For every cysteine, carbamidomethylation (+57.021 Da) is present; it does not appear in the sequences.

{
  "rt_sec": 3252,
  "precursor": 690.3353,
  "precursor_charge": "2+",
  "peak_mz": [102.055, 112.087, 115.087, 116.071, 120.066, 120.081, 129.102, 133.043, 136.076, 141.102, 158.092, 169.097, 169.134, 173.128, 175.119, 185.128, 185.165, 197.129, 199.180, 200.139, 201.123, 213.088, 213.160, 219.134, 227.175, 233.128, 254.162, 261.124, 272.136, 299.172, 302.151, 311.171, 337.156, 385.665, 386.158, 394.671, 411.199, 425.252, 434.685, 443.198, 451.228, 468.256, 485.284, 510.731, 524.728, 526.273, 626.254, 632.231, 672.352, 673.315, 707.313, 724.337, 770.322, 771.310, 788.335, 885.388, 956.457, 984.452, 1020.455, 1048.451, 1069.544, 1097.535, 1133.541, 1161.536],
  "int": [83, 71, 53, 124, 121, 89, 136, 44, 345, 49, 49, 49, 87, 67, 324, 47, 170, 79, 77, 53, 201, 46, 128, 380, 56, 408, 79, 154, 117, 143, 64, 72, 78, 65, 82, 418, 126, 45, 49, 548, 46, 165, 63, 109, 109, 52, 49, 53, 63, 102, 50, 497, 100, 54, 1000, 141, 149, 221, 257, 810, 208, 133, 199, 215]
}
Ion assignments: 120.07 is y1, 219.13 is y2, 254.16 is b2, 526.27 is b5, 673.32 is b6, 337.16 is b6 2+, 788.34 is b7, 394.67 is b7 2+, 885.39 is b8, 443.20 is b8 2+, 1048.45 is b9, 524.73 is b9 2+, 1161.54 is b10, 102.06 is y1-H2O, 201.12 is y2-H2O, 724.34 is b7-CH4SO, 770.32 is b7-H2O, 771.31 is b7-NH3, 385.67 is b7-H2O 2+, 386.16 is b7-NH3 2+, 434.69 is b8-NH3 2+, 984.45 is b9-CH4SO, 1097.54 is b10-CH4SO, 1020.46 is a9, 1133.54 is a10, 141.10 is internal PA-CO, 169.10 is internal PA, 185.17 is internal IV-CO, 213.09 is internal DP, 213.16 is internal IV, 233.13 is internal PY-CO, 261.12 is internal PY, 632.23 is internal PASNM[+15.9949]D, 112.09 is imm R-NH3, 136.08 is imm Y
Peptide call: RPASNM[+15.9949]DPYIVT, 0.99
Modified residues: oxidation on M6
Elemental formula: C59H94N16O20S
Calculated monoisotopic mass: 1378.6551 Da
Explained intensity: 73%
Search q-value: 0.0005
Precursor neutral mass: 1378.656 Da
Specificity: one end was not made by the enzyme
Order not shown by the fragments: R1-P2, A3-N5

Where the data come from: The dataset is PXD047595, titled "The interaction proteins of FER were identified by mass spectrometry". Sampled organism(s): Arabidopsis thaliana. Protein digestion was performed with trypsin. MS/MS on Q Exactive Plus, fragmentation by HCD.